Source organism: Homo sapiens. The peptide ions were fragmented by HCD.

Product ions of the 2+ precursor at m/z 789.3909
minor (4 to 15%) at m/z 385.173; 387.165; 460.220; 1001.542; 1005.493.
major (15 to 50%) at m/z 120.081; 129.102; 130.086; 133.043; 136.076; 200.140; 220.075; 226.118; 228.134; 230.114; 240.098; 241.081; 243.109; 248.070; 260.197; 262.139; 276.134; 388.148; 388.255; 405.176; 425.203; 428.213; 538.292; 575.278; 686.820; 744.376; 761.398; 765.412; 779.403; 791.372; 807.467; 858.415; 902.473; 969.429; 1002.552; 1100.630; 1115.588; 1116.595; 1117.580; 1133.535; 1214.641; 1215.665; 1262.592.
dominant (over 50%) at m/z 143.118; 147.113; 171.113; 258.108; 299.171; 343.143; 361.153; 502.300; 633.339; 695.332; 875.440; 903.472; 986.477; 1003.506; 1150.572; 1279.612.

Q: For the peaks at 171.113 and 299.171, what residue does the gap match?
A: The step is 128.058; glutamine (Q) has residue mass 128.059 and matches it.

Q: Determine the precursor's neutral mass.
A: The value is 1576.767 Da, the product of (m/z − 1.00728) and 2.

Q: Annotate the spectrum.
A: y1 +K = 147.113; y2 +L = 260.197; y3 +Q = 388.255; y4 +N = 502.300; y5 +M = 633.339; y6 +Q = 761.398; y7 +N = 875.440; y8 +Q = 1003.506; y9 +F = 1150.572; y10 +E = 1279.612; b2 +AV = 171.113; b3 +Q = 299.171; b4 +E = 428.213; b5 +F = 575.278; y1-H2O = 129.102; y1-NH3 = 130.086; y6-NH3 = 744.376; y7-NH3 = 858.415; y8-NH3 = 986.477; y9-NH3 = 1133.535; y10-NH3 = 1262.592; y11-H2O++ = 695.332; a2 = 143.118; int. VQ-CO = 200.140; int. VQ = 228.134; int. QE-CO = 230.114; int. QE-H2O = 240.098; int. QN = 243.109; int. QE = 258.108; int. FQ = 276.134; int. QEF-H2O = 387.165; int. QEF = 405.176; Imm-F = 120.081

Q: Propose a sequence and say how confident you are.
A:
  AVQEFQNQMNQLK, almost certain, 99%
Likely interfering peptide: C(+57.02)SLVNVHGAVLYDK/2 at m/z 787.90, with b2 = 248.070; y2 = 262.139; b3 = 361.153; y3 = 425.203; b4 = 460.220; y7 = 765.412; y8 = 902.473; y9 = 1001.542; y10 = 1115.588